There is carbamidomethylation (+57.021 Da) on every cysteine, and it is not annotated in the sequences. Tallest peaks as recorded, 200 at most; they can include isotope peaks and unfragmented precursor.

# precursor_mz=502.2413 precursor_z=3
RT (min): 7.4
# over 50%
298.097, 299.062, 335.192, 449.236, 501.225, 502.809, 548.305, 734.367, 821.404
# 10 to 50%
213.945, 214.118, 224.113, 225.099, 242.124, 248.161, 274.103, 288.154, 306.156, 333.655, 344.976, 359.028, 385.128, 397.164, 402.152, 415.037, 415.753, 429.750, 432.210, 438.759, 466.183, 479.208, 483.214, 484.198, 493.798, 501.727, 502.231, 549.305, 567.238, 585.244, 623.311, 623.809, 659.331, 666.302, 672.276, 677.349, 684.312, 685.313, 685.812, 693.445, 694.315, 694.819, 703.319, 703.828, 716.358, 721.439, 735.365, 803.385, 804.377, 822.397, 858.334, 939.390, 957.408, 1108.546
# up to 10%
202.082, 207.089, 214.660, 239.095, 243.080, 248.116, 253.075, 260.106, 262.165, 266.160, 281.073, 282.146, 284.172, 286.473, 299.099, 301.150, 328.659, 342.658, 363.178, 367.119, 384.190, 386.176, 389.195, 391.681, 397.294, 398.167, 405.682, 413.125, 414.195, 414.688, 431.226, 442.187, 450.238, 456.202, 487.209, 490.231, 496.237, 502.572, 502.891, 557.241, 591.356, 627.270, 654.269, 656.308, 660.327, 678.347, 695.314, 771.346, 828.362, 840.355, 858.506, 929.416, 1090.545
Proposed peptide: VCHSK(lac)SGEVNSTK
Chance of being right: 90%
PTMs: lactylation on K5 | Theoretical neutral mass: 1503.6988 Da | Mass error: +2.2 ppm | Share of listed intensity explained: 59% | Species: Homo sapiens | Order taken from the database: T12-K13
Peaks accounted for:
202.082,internal-NS
207.089,internal-HS-18
214.118,internal-VN
225.099,internal-HS
248.161,y2
260.106,b2
274.103,internal-SGE
288.154,internal-SK(lac)
298.097,internal-CH
299.099,internal-CH M+1
301.150,internal-VNS
333.655,b5-18^2
335.192,y3
342.658,b5^2
367.119,internal-CHS-18
385.128,internal-CHS
386.176,b6^2
397.164,b3
398.167,b3 M+1
405.682,b7-18^2
414.688,b7^2
431.226,y4-18
432.210,y4-17
449.236,y4
450.238,y4 M+1
456.202,a4
466.183,b4-18
479.208,b8^2
484.198,b4
496.237,precursor-18^3
548.305,y5
549.305,y5 M+1
585.244,internal-CHSK(lac)
623.311,y11^2
623.809,y11^2 M+1
659.331,y6-18
666.302,b5-18
677.349,y6
678.347,y6 M+1
684.312,b5
694.315,y12-18^2
694.819,y12-18^2 M+1
703.319,y12^2
716.358,y7-18
734.367,y7
735.365,y7 M+1
771.346,b6
803.385,y8-18
804.377,y8-17
821.404,y8
828.362,b7
929.416,a8
939.390,b8-18
957.408,b8
1090.545,y10-18
1108.546,y10

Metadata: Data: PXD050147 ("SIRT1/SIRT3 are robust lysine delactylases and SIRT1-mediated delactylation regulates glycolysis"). Taxon: Homo sapiens. Experimental condition: strain: HepG2; material: cells; health: hepatoblastoma; genotype: SIRT1 knockout; extract: lysine lactylation peptide enrichment (pan anti-Kla). Proteins were subjected to digestion with trypsin. Spectra were acquired by HCD fragmentation; the instrument was Q Exactive HF.